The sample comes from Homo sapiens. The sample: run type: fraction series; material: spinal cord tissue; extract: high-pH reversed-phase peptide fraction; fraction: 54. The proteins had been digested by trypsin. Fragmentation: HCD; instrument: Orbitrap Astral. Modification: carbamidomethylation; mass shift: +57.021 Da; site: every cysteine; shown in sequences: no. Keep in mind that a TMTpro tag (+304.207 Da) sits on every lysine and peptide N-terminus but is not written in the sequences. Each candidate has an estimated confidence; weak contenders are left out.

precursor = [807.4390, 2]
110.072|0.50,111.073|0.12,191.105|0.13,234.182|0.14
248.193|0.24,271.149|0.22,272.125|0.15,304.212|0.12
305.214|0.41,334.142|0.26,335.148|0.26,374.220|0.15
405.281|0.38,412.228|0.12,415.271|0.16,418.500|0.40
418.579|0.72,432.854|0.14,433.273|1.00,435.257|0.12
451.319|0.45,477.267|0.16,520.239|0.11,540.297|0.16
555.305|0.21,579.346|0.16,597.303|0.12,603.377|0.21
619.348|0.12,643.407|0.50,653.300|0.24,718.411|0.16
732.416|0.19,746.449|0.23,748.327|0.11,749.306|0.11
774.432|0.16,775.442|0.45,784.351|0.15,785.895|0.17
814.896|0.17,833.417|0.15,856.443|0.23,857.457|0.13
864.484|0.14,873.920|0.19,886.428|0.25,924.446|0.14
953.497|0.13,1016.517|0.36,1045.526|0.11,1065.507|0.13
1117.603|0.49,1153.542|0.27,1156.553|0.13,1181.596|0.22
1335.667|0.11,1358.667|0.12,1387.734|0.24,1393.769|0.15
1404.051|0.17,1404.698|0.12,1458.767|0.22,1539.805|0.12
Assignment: QPLDEEM(ox)K (confidence 98%)
Molecular formula: C57[13C]14H118N12[15N]4O23S
Calculated monoisotopic mass: 1612.8628 Da
Error: +0.4 ppm
Matched intensity: 31%
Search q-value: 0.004
From protein: Sodium/potassium-transporting ATPase subunit alpha-3 (ATP1A3, P13637)
Protein positions: 518-525
Protein's organism: Homo sapiens
Termini: one end was not made by the enzyme
Ions assigned: 305.214 cleaved tag, 405.281 a1+, 433.273 b1+, 451.319 y1+, 643.407 b3+, 775.442 precursor-CH4SO++, 856.443 y4+, 1016.517 b6+, 1117.603 y7-CH4SO+, 1181.596 y7+